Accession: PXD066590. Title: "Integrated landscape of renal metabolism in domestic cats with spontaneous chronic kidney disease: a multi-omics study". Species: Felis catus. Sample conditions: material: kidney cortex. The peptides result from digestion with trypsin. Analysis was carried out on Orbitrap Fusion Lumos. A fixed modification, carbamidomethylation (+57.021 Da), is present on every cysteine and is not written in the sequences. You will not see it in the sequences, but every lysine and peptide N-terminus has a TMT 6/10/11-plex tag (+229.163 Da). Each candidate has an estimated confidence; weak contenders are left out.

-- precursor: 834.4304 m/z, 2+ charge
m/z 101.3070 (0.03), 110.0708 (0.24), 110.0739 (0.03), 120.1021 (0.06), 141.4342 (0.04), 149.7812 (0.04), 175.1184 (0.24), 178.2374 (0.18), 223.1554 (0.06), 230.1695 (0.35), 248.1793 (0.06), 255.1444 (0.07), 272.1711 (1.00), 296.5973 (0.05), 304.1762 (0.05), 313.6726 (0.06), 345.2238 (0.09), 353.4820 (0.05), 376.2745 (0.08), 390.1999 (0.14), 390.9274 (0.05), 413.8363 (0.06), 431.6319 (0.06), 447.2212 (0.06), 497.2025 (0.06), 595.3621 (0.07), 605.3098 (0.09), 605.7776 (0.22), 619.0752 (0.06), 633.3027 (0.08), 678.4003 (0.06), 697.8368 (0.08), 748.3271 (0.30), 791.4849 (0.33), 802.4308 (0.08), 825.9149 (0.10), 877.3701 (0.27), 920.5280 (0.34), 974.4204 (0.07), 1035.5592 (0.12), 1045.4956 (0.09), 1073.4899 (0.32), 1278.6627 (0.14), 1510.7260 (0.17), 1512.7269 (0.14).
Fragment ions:
- 175.1184: y1
- 345.2238: y3
- 595.3621: y5
- 791.4849: y7
- 920.5280: y8
- 1035.5592: y9
- 1278.6627: y11
- 390.1999: b1
- 447.2212: b2
- 633.3027: b3
- 748.3271: b4
- 877.3701: b5
- 974.4204: b6
- 1073.4899: b7
- 605.7776: b8++
- 697.8368: b10++
- 605.3098: a3
- 1045.4956: a7
- 825.9149: prec-NH3++
- 110.0708: immonium H
- 230.1695: intact tag
Potential peptides: {"CGWDEPVHIAVR": "confident"}
Elemental formula: C71[13C]4H115N20[15N]O20S
Theoretical neutral mass: 1666.8453 Da
Precursor error: +0.6 ppm
Matched intensity: 59%
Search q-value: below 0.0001
Protein's organism: Felis catus
Measured neutral mass: 1666.846 Da